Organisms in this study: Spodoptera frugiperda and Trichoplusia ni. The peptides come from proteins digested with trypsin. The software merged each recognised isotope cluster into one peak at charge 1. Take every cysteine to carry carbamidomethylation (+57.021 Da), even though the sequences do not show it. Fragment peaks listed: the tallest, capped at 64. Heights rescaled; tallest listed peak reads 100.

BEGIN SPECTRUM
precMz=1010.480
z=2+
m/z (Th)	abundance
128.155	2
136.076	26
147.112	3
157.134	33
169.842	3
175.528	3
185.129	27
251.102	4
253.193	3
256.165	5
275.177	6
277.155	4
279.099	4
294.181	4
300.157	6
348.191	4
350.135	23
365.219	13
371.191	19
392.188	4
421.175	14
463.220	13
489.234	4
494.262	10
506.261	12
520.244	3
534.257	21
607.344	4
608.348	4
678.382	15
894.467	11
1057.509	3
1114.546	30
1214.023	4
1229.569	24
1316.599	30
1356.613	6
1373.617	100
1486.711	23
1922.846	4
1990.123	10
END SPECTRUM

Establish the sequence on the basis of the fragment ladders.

Charge 2+ and m/z 1010.480 put the neutral mass of the precursor at 2018.945 Da.

y ladder from the C-terminus, baseline water + proton = 19.018:
y1 147.112: +128.094 = K
y2 294.181: +147.069 = F
y3 365.219: +71.038 = A
y4 494.262: +129.043 = E
y5 607.344: +113.082 = L/I
y6 678.382: +71.038 = A
y8 894.467: +216.085 = maybe D + T, or E + S; order not shown
y10 1114.546: +220.079 = maybe G + Y; order not shown
y11 1229.569: +115.023 = maybe D
y12 1316.599: +87.030 = S
y13 1373.617: +57.018 = G
y14 1486.711: +113.094 = L/I
From the end of the y ladder to the whole peptide (MH+): 533.24 = a stretch that the mass alone does not identify

Take a proton (1.007) as the start and read the b series from the N-terminus:
b2 185.129: +184.122 = maybe A + L/I; order not shown
b3 256.165: +71.036 = A
b4 371.191: +115.026 = D
b5 534.257: +163.066 = Y

Reading, N- to C-terminus: <184.122>ADYLGS<115.023><220.079><216.085>ALEAFK (unresolved stretches are given as masses). L = Leu or Ile.

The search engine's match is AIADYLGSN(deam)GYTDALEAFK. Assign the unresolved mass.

Gap 184.122 -> AI (184.121)
Gap 115.023 -> N(deam) (115.027)
Gap 220.079 -> GY (220.085)
Gap 216.085 -> TD (216.075)
Its calculated mass is 2018.947 Da, and the precursor gives 2018.945.

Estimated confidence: firm, 99%
Peak labels: 136.076 imm(Y), 147.112 y1, 157.134 a2, 185.129 b2, 251.102 internal DY-CO, 256.165 b3, 277.155 y2-NH3, 279.099 internal DY, 294.181 y2, 300.157 internal IAD, 348.191 y3-NH3, 350.135 internal ADY, 365.219 y3, 371.191 b4, 463.220 internal IADY, 494.262 y4, 506.261 a5, 534.257 b5, 607.344 y5, 678.382 y6, 894.467 y8, 1057.509 y9, 1114.546 y10, 1229.569 y11, 1316.599 y12, 1356.613 y13-NH3, 1373.617 y13, 1486.711 y14